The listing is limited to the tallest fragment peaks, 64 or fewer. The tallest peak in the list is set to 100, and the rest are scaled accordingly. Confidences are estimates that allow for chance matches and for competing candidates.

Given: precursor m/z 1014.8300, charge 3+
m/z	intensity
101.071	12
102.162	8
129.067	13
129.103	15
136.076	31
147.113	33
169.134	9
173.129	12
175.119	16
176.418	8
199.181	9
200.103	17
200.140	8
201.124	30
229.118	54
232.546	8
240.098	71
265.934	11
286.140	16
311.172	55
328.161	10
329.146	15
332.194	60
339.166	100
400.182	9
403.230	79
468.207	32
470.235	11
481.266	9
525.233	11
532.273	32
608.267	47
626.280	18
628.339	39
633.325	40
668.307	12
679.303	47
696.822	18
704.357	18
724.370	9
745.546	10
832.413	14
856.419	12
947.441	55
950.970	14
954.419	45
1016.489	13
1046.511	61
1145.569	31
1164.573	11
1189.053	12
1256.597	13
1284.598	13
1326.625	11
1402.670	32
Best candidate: QQVEGTAQEAVSAAGAAAQQVVDQATEAGQK with an M+1 precursor
Chance of being right: 0.50
Close rivals: Q(+0.98)QVEGTAQEAVSAAGAAAQQVVDQATEAGQK (confidence 0.35); another sequence or form (confidence 0.15)
Protein match: Adipogenesis regulatory factor (ADIRF, Q15847) | Observed mass: 3041.468 Da (M+1 peak)
Annotated peaks under the best match: 339.166 = b3-NH3 | 403.230 = y4 | 240.098 = b2-NH3 | 1046.511 = y10 | 332.194 = y3 | 947.441 = y9 | 229.118 = internal-VE | 954.419 = b9-NH3 | 633.325 = y6 | 147.113 = y1 | 468.207 = b4-NH3 | 532.273 = y5 | 1145.569 = y11 | 201.124 = internal-VE-CO | 626.280 = b6-NH3 | 704.357 = y7 | 200.103 = internal-AQ | 286.140 = internal-VEG | 329.146 = internal-AQE | 129.103 = y1-H2O | 950.970 = y20^2+ | 832.413 = y8 | 129.067 = internal-AG | 101.071 = a1 | 525.233 = b5-NH3 | 1164.573 = y24^2+ | 328.161 = internal-AQQ | 400.182 = internal-AQEA

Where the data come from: Sample species: Homo sapiens. Sample details: material: prostate tissue, formalin-fixed paraffin-embedded; method: Super-SILAC spike-in standard, SAX fractionation, Q Exactive; extract: whole cell protein extract, FASP digest. For digestion, trypsin was used. Peptides were fragmented with HCD.